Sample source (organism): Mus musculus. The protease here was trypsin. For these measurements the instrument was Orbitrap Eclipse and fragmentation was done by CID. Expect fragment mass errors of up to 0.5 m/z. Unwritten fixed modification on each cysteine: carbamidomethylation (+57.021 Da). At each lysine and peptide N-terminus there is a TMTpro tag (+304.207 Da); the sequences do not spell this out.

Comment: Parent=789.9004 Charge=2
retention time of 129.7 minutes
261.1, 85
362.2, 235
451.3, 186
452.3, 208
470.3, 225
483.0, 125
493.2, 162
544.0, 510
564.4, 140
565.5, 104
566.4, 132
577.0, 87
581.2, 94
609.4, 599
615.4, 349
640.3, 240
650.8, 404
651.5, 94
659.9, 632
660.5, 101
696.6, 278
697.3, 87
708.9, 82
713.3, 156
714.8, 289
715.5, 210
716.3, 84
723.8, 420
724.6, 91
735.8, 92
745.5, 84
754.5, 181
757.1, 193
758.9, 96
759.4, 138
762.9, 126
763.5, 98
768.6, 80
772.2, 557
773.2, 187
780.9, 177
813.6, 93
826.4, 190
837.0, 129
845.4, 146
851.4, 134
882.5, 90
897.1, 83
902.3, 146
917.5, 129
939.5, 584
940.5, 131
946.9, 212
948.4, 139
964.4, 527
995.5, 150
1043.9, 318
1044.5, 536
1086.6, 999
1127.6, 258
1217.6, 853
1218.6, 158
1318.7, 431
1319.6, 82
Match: FYPNLFMTQN [99%]
Mods: only the fixed ones
Elemental formula: C68[13C]7H108N14[15N]2O19S
Monoisotopic mass: 1577.7873 Da
Error: -0.7 ppm
Bond coverage: 7 of 9
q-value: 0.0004
From protein: Vacuolar protein-sorting-associated protein 36 (Vps36, Q91XD6)
Residues: 377-386
Organism: Mus musculus
Order not shown by the fragments: P3-N4, Q9-N10
Peaks accounted for:
y2	261.1
y3	362.2
y4	493.2
y5	640.3
y8	964.4
y9	1127.6
b1	452.3
b2	615.4
b4	826.4
b5	939.5
b6	1086.6
b7	1217.6
b8	1318.7
prec-H2O++	780.9
b5 isotope	940.5
b7 isotope	1218.6
b8 isotope	1319.6